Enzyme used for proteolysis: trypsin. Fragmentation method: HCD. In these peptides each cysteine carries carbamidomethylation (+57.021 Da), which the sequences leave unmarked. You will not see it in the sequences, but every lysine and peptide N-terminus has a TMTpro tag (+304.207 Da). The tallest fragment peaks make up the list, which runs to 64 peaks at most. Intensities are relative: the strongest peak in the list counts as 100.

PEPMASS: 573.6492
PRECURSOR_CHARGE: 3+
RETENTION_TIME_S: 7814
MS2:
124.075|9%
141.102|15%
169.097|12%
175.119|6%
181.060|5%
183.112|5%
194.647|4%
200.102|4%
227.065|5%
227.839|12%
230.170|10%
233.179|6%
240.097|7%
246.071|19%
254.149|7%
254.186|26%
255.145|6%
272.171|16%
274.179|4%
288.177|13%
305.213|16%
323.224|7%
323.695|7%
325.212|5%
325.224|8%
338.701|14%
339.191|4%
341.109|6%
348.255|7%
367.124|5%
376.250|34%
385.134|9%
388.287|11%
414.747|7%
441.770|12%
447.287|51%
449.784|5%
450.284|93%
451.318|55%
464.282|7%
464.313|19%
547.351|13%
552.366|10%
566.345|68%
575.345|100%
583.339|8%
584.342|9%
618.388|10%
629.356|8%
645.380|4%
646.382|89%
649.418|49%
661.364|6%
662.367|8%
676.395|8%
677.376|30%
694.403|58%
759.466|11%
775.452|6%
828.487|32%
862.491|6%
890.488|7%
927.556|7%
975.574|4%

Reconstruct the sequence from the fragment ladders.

The precursor at m/z 573.6492 with charge 3+ has a neutral mass of 1717.926 Da.

y series, C-terminal end first, starting from the mass of water plus a proton (19.018):
y1 451.318: +432.300 = K(+304.21)
y2 566.345: +115.027 = D
y3 694.403: +128.058 = Q
What remains between the final y ion and the whole peptide (MH+)? 1024.53 = a gap of unknown composition

b ions read from the N-terminal end; the starting point is a proton (1.007):
b1 376.250: +375.243 = A with the terminal +304.21
b2 447.287: +71.037 = A
b3 575.345: +128.058 = Q
b4 646.382: +71.037 = A
b5 759.466: +113.084 = L/I

Across the two ladders, b 759.466 to the complement of y 694.403: 266.07 = a gap of unknown composition

Result: AAQAL[gap 266.07]QDK, incomplete where a mass is shown. Any L could be I.

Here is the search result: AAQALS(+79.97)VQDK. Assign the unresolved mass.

S(+79.97)V accounts for the 266.07 gap (calc. 266.067).
Calculated mass 1717.926 Da; observed 1717.926 Da.

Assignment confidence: high
Peak labels: y1 = 451.318; y2 = 566.345; y3 = 694.403; b1 = 376.250; b2 = 447.287; b3 = 575.345; b4 = 646.382; b5 = 759.466; y3-H2O = 676.395; y3-NH3 = 677.376; y3-H2O++ = 338.701; y3-NH3++ = 339.191; y5-H3PO4 = 862.491; y6-H3PO4 = 975.574; b4-NH3 = 629.356; b6-H3PO4 = 828.487; b7-H3PO4 = 927.556; a1 = 348.255; a3 = 547.351; a4 = 618.388; int(AQ) = 200.102; tag ion = 305.213